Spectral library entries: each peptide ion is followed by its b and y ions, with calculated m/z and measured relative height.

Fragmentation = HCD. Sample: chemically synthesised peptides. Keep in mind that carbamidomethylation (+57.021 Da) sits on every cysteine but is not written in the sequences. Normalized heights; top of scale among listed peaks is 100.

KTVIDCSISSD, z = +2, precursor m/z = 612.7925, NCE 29
moz: 134.045, h: 31, ann: y1;
moz: 221.077, h: 100, ann: y2;
moz: 230.150, h: 5, ann: b2;
moz: 279.168, h: 1, ann: b5^2+;
moz: 308.109, h: 50, ann: y3;
moz: 329.218, h: 11, ann: b3;
moz: 359.184, h: 3, ann: b6^2+;
moz: 402.700, h: 3, ann: b7^2+;
moz: 421.193, h: 4, ann: y4;
moz: 442.302, h: 24, ann: b4;
moz: 502.758, h: 14, ann: b9^2+;
moz: 508.225, h: 3, ann: y5;
moz: 546.274, h: 3, ann: b10^2+;
moz: 557.329, h: 12, ann: b5;
moz: 668.256, h: 3, ann: y6;
moz: 717.360, h: 16, ann: b6;
moz: 804.392, h: 56, ann: b7;
moz: 917.476, h: 67, ann: b8;
moz: 1004.508, h: 35, ann: b9;
moz: 1091.540, h: 2, ann: b10

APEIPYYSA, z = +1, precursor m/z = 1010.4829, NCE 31
moz: 169.097, h: 20, ann: b2;
moz: 177.087, h: 5, ann: y2;
moz: 298.140, h: 100, ann: b3;
moz: 340.150, h: 30, ann: y3;
moz: 411.224, h: 29, ann: b4;
moz: 503.214, h: 4, ann: y4;
moz: 600.266, h: 89, ann: y5;
moz: 671.340, h: 6, ann: b6;
moz: 713.350, h: 10, ann: y6;
moz: 834.403, h: 4, ann: b7

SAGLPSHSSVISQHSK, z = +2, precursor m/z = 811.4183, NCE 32
moz: 159.076, h: 14, ann: b2;
moz: 216.098, h: 95, ann: b3;
moz: 234.145, h: 17, ann: y2;
moz: 329.182, h: 15, ann: b4;
moz: 371.204, h: 23, ann: y3;
moz: 555.289, h: 20, ann: y10^2+;
moz: 586.294, h: 23, ann: y5;
moz: 598.805, h: 14, ann: y11^2+;
moz: 647.331, h: 100, ann: y12^2+;
moz: 699.378, h: 17, ann: y6;
moz: 732.384, h: 14, ann: y14^2+;
moz: 738.365, h: 14, ann: b15^2+;
moz: 798.447, h: 14, ann: y7;
moz: 885.479, h: 15, ann: y8;
moz: 923.458, h: 15, ann: b10;
moz: 972.511, h: 46, ann: y9;
moz: 1036.542, h: 14, ann: b11;
moz: 1109.570, h: 17, ann: y10;
moz: 1196.602, h: 15, ann: y11;
moz: 1251.633, h: 12, ann: b13;
moz: 1293.655, h: 92, ann: y12